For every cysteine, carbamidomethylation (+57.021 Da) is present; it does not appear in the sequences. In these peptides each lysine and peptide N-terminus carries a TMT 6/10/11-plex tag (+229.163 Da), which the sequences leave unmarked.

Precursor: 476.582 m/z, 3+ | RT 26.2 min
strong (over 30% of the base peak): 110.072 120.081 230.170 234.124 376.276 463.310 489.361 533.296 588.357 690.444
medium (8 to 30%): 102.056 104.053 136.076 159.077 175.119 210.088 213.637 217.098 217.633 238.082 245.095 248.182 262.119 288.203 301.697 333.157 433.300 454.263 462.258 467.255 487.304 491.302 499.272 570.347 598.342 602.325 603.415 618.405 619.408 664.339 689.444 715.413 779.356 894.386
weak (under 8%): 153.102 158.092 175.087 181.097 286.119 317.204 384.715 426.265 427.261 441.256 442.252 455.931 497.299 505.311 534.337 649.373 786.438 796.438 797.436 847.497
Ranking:
- MTAMDN[+0.9840]ASK	99%
Mods: deamidation on N6
Monoisotopic mass: 1426.7202 Da
Share of listed intensity explained: 28%
Cleavages seen: 7 of 8
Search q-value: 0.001
Assignments: imm(M) at 104.053 | whole tag at 230.170 | y1 at 376.276 | b2 at 462.258 | y2 at 463.310 | b3 at 533.296 | y3 at 534.337 | y4 at 649.373 | b4 at 664.339 | b5 at 779.356 | b6 at 894.386

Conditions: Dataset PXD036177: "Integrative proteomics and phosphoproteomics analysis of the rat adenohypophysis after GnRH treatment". Organism of origin: Rattus norvegicus. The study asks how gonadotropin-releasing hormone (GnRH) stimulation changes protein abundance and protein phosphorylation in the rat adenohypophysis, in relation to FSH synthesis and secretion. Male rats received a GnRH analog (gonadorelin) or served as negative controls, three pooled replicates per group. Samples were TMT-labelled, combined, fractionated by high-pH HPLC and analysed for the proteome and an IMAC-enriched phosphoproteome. Experimental condition: material: adenohypophysis; multiplexed conditions: negative control and GnRH (gonadorelin) treated. The enzyme used for digestion was trypsin. Fragmentation was carried out by HCD, with Q Exactive HF as the instrument.